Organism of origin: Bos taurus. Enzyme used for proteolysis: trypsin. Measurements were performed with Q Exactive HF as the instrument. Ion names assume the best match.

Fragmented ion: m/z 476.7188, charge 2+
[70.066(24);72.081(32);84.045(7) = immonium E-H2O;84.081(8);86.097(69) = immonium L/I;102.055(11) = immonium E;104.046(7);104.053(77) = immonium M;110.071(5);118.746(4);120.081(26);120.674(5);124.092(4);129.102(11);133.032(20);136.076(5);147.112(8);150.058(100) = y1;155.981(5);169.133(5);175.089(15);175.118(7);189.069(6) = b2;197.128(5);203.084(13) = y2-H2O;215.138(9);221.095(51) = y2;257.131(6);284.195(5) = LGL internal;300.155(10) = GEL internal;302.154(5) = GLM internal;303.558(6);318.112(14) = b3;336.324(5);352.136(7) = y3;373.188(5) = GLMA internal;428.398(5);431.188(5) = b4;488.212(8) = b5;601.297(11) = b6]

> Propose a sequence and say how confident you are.
MGELGLMAM
Chance of being right: 0.99
Competing matches: none in contention

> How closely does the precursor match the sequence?
From the calculated m/z, 476.7187, an error of +0.3 ppm follows.

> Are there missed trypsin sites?
No missed sites.